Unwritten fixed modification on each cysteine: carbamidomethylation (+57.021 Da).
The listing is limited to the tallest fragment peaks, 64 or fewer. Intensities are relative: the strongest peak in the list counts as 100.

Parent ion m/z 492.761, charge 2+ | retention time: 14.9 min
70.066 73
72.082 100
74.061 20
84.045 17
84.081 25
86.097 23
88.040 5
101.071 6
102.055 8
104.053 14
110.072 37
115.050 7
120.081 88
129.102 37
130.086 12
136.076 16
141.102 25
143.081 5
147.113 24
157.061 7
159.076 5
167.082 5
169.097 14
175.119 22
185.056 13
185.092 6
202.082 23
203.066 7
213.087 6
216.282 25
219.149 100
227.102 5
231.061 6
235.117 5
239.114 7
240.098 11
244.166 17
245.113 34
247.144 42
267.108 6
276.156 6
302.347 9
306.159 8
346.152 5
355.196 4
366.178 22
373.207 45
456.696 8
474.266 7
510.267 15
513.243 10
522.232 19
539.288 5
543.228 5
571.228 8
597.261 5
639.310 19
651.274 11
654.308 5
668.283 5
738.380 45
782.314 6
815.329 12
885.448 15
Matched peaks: 219.149 (a2) | 72.082 (imm. V) | 120.081 (imm. F) | 70.066 (imm. P) | 738.380 (y6) | 373.207 (y3) | 247.144 (b2) | 110.072 (imm. H) | 129.102 (y1-H2O) | 84.081 (imm. K-NH3) | 147.113 (y1) | 366.178 (internal-VEH) | 639.310 (y5) | 84.045 (imm. E-H2O) | 510.267 (y4) | 885.448 (y7) | 130.086 (y1-NH3) | 513.243 (internal-FVEH) | 102.055 (imm. E) | 239.114 (internal-EH-CO) | 276.156 (y2) | 267.108 (internal-EH) | 227.102 (internal-PE) | 235.117 (internal-HP) | 355.196 (y3-H2O)
Putative IDs:
#1 VFVEHPEK 99%
Mods: none
Monoisotopic mass: 983.5076 Da
Share of listed intensity explained: 64%
Backbone bonds with an ion: 7 of 7
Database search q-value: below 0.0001
Order not fixed by the main ion series: none

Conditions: This sample is of Giardia duodenalis assemblage B origin. The sample: strain: WBC6; material: trophozoites; genotype: wild type (untransfected); medium: modified TYI-S-33. For digestion, trypsin was used. The measurements used Q Exactive HF as the mass spectrometer and HCD for fragmentation.